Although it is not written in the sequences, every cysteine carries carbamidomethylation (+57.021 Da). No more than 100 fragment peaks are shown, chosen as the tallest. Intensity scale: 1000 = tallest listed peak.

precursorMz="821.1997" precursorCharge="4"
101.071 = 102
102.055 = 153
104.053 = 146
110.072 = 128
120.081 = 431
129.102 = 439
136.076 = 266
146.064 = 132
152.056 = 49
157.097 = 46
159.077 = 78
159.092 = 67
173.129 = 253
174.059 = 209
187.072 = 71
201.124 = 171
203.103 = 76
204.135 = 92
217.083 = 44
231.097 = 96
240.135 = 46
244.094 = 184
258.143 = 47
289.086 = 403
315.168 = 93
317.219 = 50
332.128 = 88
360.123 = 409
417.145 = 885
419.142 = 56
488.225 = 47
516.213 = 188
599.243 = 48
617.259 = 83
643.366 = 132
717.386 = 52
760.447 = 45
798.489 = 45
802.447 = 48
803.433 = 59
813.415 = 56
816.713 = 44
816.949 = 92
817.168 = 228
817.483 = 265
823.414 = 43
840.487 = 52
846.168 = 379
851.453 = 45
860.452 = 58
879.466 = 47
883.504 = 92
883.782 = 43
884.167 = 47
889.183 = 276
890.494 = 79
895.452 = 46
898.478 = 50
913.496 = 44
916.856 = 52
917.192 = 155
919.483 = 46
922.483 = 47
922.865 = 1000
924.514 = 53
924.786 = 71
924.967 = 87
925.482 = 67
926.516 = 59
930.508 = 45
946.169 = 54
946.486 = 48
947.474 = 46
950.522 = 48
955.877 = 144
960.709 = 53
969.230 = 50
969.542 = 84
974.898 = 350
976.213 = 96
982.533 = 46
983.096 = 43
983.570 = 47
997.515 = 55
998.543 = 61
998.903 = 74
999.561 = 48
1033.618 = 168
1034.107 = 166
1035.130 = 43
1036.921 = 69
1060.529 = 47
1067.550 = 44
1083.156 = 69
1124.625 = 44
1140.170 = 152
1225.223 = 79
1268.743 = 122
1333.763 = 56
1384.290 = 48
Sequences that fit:
1) [Acetyl]-MDAGVTESGLNVTLTIRLLMHGKEVGSIIGK: almost certain, 99%
PTMs: acetylation on the N-terminus
Formula: C142H245N39O45S2
Monoisotopic mass: 3280.7523 Da
Precursor error: +5.3 ppm
Cleavages seen: 16 of 30
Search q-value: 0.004
From protein: Poly(rC)-binding protein 1 (PCBP1, Q15365)
Organism: Homo sapiens
Observed mass: 3280.770 Da
Fragment matches:
y2 204.135
y3 317.219
y11 1124.625
y18^2 983.096
y19^2 1033.618
y20^2 1083.156
y21^2 1140.170
y21^3 760.447
y23^2 1225.223
y24^2 1268.743
y24^3 846.168
y25^3 889.183
y26^3 922.865
y27^3 955.877
y28^3 974.898
y30^3 1036.921
b1 174.059
b2 289.086
b3 360.123
b4 417.145
b5 516.213
b6 617.259
b26^3 922.483
y1-H2O 129.102
b6-H2O 599.243
a1 146.064
a3 332.128
precursor-NH3^4 816.949
int(GV) 157.097
int(DA-CO) 159.077
int(VT-CO) 173.129
int(DA) 187.072
int(VT) 201.124
int(TE-CO) 203.103
int(ES) 217.083
int(TE) 231.097
int(KE-H2O) 240.135
int(DAG) 244.094
int(KE) 258.143
int(NVT) 315.168
imm. E 102.055
imm. M 104.053
imm. H 110.072

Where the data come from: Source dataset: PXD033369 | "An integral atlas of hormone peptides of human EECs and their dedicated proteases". Source organism: Homo sapiens. Sample details: genotype: PCSK1 and PCSK2 double knockout. The proteins were cleaved with trypsin. Acquisition instrument: Orbitrap Exploris 480.